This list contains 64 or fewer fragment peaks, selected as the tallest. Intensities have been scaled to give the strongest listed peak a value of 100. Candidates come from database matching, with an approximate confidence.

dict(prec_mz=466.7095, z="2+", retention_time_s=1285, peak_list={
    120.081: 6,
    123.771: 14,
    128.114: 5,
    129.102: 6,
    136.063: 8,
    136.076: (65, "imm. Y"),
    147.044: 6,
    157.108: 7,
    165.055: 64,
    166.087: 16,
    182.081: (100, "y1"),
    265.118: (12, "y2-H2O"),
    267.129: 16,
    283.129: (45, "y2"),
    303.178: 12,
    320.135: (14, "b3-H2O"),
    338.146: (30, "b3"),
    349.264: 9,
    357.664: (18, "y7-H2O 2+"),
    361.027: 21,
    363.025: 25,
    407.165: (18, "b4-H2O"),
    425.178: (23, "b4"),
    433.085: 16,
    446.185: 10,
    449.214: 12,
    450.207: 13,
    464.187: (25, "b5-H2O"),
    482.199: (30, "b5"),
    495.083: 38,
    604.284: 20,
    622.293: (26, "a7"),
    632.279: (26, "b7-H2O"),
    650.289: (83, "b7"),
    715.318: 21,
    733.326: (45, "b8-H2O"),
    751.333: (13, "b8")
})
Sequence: EAHSGPATY [99%]
Mods: none
Chemical formula: C40H57N11O15
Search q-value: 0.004
Species: Homo sapiens

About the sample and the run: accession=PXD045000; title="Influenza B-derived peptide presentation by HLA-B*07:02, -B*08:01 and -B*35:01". Sample source (organism): Homo sapiens. The sample: strain: C1R.B*35:01; material: B-lymphoblastoid cells; genotype: transfected with HLA-B*35:01; treatment: uninfected; extract: HLA class I peptides immunopurified with W6/32 antibody; fraction: pool 5. Protease: none. The data come from Q Exactive.